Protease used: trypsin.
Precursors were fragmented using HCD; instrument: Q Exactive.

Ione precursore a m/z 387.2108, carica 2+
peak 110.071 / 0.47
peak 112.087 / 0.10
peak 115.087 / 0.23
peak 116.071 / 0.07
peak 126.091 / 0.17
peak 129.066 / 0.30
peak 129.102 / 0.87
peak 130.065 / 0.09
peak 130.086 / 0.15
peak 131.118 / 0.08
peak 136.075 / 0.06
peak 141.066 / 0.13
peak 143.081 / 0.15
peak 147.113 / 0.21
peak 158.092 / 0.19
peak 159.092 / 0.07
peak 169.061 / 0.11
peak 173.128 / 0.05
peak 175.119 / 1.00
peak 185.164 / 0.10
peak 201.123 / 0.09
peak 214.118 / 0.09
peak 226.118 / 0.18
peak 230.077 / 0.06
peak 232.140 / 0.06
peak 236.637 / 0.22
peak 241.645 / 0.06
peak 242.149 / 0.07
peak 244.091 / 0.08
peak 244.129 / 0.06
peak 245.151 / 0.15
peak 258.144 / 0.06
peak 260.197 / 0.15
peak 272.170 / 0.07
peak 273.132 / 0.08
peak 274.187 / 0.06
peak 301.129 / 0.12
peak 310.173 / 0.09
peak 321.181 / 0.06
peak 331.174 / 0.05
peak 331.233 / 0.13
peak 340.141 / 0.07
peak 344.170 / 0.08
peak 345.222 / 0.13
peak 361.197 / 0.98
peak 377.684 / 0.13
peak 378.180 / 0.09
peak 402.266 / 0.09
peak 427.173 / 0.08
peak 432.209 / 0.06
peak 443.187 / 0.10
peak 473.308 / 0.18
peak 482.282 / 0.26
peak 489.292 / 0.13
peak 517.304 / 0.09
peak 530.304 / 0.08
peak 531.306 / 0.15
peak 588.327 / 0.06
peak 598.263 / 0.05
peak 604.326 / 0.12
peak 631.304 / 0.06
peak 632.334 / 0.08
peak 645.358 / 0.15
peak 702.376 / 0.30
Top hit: AGGDAAALK
Confidence: near certain
Formula: C32H56N10O12
Precursor error: -1.1 ppm
Bonds covered: 8 of 8
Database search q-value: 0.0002
Precursor neutral mass: 772.407 Da
Order taken from the database: none
Labelled peaks: 147.113 y1+ +K, 260.197 y2+ +L, 331.233 y3+ +A, 402.266 y4+ +A, 473.308 y5+ +A, 588.327 y6+ +D, 645.358 y7+ +G, 702.376 y8+ +G, 129.066 b2+ +AG, 443.187 b6+, 129.102 y1-H2O+, 130.086 y1-NH3+, 158.092 a3+